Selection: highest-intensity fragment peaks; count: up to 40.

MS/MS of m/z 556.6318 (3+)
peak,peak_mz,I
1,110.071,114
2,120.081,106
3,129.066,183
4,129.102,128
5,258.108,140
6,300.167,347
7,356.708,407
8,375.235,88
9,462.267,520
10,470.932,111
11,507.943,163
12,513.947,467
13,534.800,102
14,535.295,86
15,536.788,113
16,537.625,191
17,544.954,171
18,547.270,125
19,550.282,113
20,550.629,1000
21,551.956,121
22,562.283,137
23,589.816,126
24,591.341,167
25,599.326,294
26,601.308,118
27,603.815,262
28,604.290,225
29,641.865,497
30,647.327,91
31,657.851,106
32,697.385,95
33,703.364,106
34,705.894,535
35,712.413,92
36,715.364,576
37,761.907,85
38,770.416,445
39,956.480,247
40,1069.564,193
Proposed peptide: GAEQTLRAELHSVTR
Match probability: 0.99
Other candidates: none
Modifications: none
Formula: C69H118N24O24
Explained intensity: 73%
Backbone bonds with an ion: 10 of 14
Observed mass: 1666.874 Da
Annotation:
110.071 → immonium H
129.066 → b2
258.108 → b3
300.167 → y5(2+)
356.708 → y6(2+)
375.235 → y3
462.267 → y4
470.932 → y12(3+)
513.947 → y13(3+)
534.800 → y9(2+)
537.625 → y14(3+)
550.629 → precursor-18(3+)
591.341 → y10(2+)
599.326 → y5
603.815 → b11(2+)
641.865 → y11(2+)
647.327 → b12(2+)
697.385 → y12-17(2+)
705.894 → y12(2+)
712.413 → y6
761.907 → y13-17(2+)
770.416 → y13(2+)
956.480 → b9
1069.564 → b10

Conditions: MS2 fragmentation method: HCD. These are synthetic peptides, not a digest.